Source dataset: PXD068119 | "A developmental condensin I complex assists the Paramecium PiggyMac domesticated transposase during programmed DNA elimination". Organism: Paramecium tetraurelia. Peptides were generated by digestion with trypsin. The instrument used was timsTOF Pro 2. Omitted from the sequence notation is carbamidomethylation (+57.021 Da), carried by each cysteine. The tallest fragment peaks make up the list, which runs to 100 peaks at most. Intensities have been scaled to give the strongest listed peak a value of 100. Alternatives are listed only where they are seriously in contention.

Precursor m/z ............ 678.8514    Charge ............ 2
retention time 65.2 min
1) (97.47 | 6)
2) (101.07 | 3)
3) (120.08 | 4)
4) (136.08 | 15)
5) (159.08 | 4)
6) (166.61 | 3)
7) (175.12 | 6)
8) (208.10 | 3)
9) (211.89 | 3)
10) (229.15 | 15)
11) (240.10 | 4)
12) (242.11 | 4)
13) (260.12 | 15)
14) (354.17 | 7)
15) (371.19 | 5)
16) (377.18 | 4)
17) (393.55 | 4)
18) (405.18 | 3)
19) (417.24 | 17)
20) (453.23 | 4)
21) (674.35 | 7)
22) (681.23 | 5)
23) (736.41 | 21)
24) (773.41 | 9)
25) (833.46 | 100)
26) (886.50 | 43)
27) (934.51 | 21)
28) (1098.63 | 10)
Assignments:
175.12 → y1
736.41 → y6
833.46 → y7
417.24 → y7²⁺
934.51 → y8
159.08 → b2
260.12 → b3
242.11 → b3-H2O
405.18 → b4-H2O
120.08 → imm. F
136.08 → imm. Y
Match: TGTYTPPGIFFR, very high, 99%
PTMs: none
Elemental formula: C65H93N15O17
Precursor error: +0.6 ppm
Share of listed intensity explained: 61%
Bond coverage: 6 of 11
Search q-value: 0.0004
Order not shown by the fragments: T1-G2, P7-F11